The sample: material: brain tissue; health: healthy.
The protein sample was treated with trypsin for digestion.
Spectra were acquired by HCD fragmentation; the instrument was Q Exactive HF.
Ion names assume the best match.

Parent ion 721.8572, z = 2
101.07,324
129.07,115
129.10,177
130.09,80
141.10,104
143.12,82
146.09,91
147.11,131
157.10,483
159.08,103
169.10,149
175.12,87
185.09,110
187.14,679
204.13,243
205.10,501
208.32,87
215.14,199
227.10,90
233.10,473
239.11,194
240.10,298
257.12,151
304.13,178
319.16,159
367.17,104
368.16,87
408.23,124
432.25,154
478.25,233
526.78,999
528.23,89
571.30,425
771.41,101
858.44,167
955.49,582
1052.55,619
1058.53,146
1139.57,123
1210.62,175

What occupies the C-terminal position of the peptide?
R (arginine).

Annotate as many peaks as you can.
526.78 = y10++ | 1052.55 = y10 | 955.49 = y9 | 205.10 = a2 | 157.10 = int. SP-CO | 233.10 = b2 | 571.30 = y5 | 101.07 = immonium Q | 478.25 = y9++ | 304.13 = b3 | 1210.62 = y12 | 858.44 = y8 | 1139.57 = y11 | 185.09 = int. SP | 159.08 = int. AS | 771.41 = y7 | 175.12 = y1

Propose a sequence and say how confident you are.
TMASPPSSLPQGNR
Certainty: very strong

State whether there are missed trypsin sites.
No.

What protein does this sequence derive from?
Cortactin-binding protein 2 (CTTNBP2, A0M8T5), residues 580 to 593.